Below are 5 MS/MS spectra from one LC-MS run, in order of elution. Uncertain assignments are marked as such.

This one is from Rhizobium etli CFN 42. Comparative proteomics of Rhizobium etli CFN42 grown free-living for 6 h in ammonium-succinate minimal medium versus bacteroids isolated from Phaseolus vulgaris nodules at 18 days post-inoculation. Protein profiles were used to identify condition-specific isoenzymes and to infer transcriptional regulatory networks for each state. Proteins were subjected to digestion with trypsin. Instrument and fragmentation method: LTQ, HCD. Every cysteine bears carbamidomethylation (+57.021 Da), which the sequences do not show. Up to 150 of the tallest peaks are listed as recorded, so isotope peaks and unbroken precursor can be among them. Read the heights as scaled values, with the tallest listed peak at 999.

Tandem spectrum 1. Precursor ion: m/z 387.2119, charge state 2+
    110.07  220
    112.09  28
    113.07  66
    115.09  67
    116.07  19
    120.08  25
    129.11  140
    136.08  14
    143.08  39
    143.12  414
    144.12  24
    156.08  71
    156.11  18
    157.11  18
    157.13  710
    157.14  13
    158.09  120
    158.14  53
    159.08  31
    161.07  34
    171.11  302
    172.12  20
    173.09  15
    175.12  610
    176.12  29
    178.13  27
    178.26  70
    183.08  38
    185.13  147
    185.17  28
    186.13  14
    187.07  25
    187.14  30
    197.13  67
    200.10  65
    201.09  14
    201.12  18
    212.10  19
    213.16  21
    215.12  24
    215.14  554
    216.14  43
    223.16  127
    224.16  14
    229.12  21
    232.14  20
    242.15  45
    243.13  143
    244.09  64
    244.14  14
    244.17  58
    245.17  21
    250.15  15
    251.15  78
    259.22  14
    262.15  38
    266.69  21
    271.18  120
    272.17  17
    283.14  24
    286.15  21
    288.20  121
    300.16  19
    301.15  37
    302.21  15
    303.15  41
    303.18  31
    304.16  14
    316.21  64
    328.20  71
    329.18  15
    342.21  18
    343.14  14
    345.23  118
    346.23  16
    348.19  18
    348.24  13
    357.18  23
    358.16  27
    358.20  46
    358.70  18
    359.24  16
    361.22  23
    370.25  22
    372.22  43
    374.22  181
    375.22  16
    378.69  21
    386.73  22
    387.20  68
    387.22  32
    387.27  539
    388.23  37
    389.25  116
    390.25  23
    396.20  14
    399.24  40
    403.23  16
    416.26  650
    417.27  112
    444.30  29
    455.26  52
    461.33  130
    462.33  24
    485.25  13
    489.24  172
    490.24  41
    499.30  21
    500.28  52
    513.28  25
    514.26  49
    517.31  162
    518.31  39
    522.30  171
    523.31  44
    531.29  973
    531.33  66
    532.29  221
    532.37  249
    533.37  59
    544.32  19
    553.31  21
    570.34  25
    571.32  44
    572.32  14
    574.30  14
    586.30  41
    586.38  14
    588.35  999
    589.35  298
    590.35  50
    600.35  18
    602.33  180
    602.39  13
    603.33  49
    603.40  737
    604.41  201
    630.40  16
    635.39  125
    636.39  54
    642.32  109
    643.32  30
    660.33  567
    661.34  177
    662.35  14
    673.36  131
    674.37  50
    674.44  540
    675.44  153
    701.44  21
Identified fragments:
- y1 +R, 175.12
- y2 +I, 288.20
- y3 +D, 403.23
- y5 +GA, 531.29
- y6 +E, 660.33
- b2 +LE, 243.13
- b3 +G, 300.16
- y1-H2O, 157.11
- y1-NH3, 158.09
- y2-NH3, 271.18
- y5-H2O, 513.28
- y5-NH3, 514.26
- y6-H2O, 642.32
- a2, 215.14
- int(GAD), 244.09
- int(GADI), 357.18
- imm. R-NH3, 112.09
- y1 isotope, 176.12
- a2 isotope, 216.14
- b2 isotope, 244.14
- y5 isotope, 532.29
- y6-H2O isotope, 643.32
- y6 isotope, 661.34
Putative IDs:
1) LEGADIR (prob. 0.85)
2) something unlisted (prob. 0.15)

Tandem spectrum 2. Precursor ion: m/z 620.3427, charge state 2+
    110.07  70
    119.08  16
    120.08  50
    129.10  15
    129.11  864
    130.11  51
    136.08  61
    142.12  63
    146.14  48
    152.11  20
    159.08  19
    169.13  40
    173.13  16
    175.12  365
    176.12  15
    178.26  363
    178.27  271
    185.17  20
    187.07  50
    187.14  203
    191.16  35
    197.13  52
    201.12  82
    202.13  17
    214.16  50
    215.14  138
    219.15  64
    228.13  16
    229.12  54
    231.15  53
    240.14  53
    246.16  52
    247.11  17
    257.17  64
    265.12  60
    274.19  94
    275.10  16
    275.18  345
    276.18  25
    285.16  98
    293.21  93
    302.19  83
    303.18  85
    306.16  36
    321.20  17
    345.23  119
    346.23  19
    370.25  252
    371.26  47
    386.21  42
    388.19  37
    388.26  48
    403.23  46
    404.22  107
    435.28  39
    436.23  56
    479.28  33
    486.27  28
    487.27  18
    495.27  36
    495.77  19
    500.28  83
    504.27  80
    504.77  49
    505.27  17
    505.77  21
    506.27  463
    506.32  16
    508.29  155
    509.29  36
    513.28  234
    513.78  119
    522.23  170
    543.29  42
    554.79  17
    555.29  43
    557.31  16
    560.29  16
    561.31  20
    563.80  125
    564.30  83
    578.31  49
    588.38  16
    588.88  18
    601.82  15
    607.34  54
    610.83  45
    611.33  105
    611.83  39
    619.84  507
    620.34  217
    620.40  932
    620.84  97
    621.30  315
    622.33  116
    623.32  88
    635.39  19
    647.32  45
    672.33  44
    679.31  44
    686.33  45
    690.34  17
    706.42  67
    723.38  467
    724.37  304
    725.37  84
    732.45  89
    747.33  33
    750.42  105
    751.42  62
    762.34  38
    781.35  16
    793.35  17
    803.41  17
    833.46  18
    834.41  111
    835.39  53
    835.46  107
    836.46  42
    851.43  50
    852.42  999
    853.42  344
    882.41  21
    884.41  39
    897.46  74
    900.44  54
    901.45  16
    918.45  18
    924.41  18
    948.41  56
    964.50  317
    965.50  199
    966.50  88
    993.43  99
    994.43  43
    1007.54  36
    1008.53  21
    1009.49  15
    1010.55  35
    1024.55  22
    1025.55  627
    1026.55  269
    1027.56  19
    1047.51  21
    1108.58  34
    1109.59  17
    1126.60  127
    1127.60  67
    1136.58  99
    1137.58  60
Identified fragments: -
Putative IDs: no peptide assigned

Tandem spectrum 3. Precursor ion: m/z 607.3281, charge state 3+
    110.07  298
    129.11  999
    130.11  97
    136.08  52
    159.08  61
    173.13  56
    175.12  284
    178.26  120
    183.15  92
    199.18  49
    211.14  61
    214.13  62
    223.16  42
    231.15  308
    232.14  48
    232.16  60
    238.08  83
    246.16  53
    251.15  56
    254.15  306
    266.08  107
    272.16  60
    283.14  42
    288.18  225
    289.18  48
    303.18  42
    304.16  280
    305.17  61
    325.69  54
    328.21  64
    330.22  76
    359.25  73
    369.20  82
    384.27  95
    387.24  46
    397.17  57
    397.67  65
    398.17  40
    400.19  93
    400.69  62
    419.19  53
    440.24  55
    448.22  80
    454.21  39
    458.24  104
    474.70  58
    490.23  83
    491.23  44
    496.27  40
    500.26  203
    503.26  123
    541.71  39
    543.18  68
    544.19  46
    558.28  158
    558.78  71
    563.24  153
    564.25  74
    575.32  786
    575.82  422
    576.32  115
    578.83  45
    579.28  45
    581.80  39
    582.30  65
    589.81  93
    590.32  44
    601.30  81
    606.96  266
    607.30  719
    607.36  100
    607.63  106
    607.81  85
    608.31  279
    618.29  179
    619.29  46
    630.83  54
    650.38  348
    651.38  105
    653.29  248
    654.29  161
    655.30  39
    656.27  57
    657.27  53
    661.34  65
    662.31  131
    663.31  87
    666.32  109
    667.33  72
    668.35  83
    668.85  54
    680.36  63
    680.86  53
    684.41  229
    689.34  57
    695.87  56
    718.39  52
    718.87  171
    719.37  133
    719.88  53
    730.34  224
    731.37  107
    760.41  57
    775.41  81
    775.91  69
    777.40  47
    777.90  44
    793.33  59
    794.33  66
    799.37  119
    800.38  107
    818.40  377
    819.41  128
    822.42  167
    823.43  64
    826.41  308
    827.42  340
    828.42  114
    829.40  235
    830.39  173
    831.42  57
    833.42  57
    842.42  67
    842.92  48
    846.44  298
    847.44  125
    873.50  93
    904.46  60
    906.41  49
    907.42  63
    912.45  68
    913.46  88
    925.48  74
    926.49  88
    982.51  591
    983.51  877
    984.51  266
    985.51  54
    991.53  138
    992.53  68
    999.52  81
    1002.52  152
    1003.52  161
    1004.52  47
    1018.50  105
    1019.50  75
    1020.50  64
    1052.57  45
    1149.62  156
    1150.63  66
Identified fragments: -
Putative IDs: none found

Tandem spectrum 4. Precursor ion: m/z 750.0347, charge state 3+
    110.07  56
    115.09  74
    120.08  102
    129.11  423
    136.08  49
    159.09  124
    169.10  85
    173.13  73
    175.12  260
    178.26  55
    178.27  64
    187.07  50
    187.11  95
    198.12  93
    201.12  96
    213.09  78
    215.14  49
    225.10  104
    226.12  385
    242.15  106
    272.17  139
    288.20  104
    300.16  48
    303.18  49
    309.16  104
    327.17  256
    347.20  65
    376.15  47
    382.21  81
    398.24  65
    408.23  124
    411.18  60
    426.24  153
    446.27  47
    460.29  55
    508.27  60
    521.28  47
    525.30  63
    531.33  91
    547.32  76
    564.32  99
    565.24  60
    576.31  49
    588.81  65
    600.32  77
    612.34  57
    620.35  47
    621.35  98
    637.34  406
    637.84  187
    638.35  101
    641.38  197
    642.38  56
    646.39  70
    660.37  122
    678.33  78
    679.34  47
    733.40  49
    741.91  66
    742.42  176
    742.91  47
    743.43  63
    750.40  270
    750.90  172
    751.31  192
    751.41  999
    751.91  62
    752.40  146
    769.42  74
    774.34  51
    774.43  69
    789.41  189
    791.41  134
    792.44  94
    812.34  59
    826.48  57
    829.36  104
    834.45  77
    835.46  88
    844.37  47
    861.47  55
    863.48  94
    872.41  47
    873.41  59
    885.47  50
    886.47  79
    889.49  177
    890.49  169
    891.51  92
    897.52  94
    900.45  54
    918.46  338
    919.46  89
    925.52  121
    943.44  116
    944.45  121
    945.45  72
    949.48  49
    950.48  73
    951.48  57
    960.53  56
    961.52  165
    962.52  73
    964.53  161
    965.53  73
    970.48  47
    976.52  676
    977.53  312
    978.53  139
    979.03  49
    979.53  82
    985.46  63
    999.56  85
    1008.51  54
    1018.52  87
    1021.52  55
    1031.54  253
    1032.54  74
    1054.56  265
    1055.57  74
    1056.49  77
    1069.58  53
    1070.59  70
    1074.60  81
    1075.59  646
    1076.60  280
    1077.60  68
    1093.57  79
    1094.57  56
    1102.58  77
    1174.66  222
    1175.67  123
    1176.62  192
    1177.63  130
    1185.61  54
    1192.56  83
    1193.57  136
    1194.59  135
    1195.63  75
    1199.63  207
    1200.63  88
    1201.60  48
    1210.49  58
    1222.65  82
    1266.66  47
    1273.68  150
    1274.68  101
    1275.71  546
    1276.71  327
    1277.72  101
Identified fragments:
- y1 +R, 175.12
- y4 +GIT, 446.27
- y5 +T, 547.32
- y6 +V, 646.39
- y8 +GM, 834.45
- y9 +D, 949.48
- y12 +GDA, 1192.56
- b8, 872.41
- b9 +A, 943.44
- imm. H, 110.07
- imm. F, 120.08
- b9 isotope, 944.45
- b9 2nd isotope, 945.45
Putative IDs:
1) NHFAATMVALGDADGMVTGITR (prob. 0.45)
2) something unlisted (prob. 0.55)

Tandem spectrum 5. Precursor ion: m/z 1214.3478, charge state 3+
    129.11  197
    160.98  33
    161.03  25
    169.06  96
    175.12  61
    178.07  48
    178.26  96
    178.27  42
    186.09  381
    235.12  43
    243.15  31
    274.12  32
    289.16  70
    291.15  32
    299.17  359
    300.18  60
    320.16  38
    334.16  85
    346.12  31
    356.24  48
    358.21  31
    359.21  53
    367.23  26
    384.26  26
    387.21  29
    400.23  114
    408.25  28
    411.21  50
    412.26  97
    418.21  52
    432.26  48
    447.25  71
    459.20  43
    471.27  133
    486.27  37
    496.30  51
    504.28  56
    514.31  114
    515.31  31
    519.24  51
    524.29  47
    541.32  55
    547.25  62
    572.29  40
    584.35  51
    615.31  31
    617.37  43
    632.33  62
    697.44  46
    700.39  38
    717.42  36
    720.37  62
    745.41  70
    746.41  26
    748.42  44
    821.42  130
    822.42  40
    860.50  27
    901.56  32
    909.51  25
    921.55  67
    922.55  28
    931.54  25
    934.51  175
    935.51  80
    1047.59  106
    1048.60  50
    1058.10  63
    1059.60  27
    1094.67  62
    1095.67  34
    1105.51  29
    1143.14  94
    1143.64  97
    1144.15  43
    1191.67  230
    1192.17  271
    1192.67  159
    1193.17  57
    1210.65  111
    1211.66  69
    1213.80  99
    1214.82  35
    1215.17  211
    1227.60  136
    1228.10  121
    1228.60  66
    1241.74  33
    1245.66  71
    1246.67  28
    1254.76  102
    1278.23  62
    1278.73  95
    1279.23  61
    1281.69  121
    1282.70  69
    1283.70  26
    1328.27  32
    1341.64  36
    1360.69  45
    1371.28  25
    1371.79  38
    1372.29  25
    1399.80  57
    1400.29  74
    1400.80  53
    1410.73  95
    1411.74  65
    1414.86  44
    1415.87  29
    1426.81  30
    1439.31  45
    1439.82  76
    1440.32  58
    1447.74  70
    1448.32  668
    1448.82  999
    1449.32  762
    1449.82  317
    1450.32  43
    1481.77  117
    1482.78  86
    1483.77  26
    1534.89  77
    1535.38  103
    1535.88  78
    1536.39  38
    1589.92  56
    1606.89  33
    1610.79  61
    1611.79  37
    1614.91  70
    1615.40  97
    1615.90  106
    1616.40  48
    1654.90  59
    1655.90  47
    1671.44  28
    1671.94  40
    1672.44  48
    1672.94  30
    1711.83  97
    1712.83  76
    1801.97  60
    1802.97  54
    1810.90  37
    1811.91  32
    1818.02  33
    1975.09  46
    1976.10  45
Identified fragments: -
Putative IDs: unidentified